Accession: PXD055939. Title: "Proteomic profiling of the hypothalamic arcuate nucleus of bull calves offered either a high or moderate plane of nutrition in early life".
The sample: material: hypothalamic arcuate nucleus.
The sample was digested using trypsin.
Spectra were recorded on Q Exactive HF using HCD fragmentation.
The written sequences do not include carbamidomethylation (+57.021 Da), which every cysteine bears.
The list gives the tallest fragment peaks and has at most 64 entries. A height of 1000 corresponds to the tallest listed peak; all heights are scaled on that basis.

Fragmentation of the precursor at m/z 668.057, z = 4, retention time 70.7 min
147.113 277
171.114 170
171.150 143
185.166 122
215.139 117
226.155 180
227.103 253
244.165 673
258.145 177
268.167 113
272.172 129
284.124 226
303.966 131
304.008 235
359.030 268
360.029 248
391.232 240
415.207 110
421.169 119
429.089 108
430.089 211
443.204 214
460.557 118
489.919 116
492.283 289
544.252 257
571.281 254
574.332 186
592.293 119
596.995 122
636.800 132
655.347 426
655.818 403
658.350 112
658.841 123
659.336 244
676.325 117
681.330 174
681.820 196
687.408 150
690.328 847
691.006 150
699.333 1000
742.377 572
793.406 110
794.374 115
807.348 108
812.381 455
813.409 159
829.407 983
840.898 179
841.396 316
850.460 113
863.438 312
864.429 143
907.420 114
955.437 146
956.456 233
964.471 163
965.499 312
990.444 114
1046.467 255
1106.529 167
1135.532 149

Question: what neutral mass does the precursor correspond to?
It comes to 2668.199 Da, via (m/z − 1.00728) × 4.

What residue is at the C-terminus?
Lysine (K)

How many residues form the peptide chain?
24 residues in total.

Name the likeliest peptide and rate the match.
ASFHTPFSHLGQSPEGCSSYTFPK
How sure: 0.99

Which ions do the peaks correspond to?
{"y1": 147.113, "y2": 244.165, "y3": 391.232, "y4": 492.283, "y5": 655.347, "y6": 742.377, "y7": 829.407, "y7^2": 415.207, "y9": 1046.467, "b4": 443.204, "b5": 544.252, "b12^2": 655.818, "b13^2": 699.333, "b15^2": 812.381, "b16^2": 840.898, "y2-H2O": 226.155, "b13-H2O^2": 690.328, "int. LG": 171.114, "int. PE": 227.103, "int. PEG": 284.124, "b16^2 M+1": 841.396}

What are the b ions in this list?
b4, b5, b12, b13, b15 and b16.